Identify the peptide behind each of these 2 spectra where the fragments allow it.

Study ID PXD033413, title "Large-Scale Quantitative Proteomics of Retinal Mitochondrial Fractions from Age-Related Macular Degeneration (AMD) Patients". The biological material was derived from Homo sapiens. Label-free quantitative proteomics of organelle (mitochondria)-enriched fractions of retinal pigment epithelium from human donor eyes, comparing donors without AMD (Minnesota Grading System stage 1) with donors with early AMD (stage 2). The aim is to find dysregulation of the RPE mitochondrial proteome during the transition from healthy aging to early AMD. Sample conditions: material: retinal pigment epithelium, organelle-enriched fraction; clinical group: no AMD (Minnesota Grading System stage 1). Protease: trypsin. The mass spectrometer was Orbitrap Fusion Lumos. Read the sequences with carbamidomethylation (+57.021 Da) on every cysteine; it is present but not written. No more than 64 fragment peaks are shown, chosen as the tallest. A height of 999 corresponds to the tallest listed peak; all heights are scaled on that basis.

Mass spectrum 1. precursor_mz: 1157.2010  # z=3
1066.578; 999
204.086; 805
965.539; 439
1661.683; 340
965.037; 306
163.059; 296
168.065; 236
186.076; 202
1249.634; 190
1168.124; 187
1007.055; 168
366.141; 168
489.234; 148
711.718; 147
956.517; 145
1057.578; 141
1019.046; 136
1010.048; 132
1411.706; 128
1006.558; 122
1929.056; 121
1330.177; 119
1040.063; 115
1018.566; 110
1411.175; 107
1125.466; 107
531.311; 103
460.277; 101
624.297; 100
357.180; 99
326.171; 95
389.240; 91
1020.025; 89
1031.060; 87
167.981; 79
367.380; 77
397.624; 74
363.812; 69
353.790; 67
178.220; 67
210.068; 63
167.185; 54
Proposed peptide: NLEKN(+1540.53)STKQEILAALEK (high)
Identified fragments: y3 = 389.240, y4 = 460.277, y5 = 531.311, b3 = 357.180, HexNAc-2H2O oxonium = 168.065, HexNAc-H2O oxonium = 186.076, HexNAc oxonium = 204.086, HexHexNAc oxonium = 366.141, Y0 2+ = 965.037, Y1 2+ = 1066.578, Y2 2+ = 1168.124, Y4 2+ = 1330.177, Y5 2+ = 1411.175, Y0 = 1929.056, Y0 2+ M+1 = 965.539

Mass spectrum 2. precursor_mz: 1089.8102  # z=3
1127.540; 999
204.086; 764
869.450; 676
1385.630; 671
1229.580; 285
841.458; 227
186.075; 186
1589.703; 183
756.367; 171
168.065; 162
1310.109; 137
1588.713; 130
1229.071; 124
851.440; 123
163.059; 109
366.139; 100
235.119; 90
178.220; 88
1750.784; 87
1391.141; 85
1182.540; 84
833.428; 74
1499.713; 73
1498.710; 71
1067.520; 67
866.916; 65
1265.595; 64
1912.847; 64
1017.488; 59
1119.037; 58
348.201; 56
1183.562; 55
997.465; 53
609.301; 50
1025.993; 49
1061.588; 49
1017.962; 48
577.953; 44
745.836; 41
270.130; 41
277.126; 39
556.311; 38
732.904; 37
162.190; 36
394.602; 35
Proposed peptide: unidentified